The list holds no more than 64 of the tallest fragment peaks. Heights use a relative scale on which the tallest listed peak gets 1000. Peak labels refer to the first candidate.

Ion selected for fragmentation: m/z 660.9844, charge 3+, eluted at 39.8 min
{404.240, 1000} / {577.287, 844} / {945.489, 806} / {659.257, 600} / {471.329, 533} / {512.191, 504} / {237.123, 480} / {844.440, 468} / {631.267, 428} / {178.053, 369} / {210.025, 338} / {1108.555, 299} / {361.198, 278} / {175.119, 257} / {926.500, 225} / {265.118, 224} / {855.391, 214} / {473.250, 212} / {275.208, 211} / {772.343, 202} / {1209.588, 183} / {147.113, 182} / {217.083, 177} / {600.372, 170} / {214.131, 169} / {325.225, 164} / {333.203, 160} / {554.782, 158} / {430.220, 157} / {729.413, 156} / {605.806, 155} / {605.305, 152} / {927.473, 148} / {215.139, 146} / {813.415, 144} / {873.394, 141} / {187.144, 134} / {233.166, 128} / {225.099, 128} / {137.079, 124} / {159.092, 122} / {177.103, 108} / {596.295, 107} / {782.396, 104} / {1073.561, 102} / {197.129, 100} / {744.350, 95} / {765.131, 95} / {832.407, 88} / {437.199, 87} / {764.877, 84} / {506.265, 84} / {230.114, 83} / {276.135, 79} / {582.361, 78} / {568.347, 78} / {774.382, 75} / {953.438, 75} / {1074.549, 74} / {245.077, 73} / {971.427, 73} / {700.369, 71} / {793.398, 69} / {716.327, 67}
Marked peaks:
147.113  y1+ +K
275.208  y2+ +K
471.329  y4+ +PV
600.372  y5+ +E
729.413  y6+ +E
844.440  y7+ +D
945.489  y8+ +T
473.250  y8++
1108.555  y9+ +Y
554.782  y9++
1209.588  y10+ +T
605.305  y10++
214.131  b2+ +RG
361.198  b3+ +F
512.191  b4+ +C(triox)
659.257  b5+ +F
772.343  b6+ +I
873.394  b7+ +T
437.199  b7++
582.361  y5-H2O+
927.473  y8-H2O+
596.295  y10-H2O++
855.391  b7-H2O+
333.203  a3+
631.267  a5+
744.350  a6+
187.144  int IT-CO
197.129  int PV
215.139  int IT
217.083  int TD
237.123  int TY-CO
245.077  int DE
265.118  int TY
325.225  int PVK
605.806  y10++ isotope
Peptide: RGFC(triox)FITYTDEEPVKK (fairly high)
Mods: trioxidation on C4 | Chemical formula: C88H133N21O29S | Calculated mass: 1979.9299 Da | Error: +0.8 ppm | Intensity explained: 62% | Bonds covered: 13 of 15 | From protein: Heterogeneous nuclear ribonucleoprotein D-like (HNRNPDL, O14979) | Precursor neutral mass: 1979.931 Da

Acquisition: Species: Homo sapiens. Digestion was done with trypsin.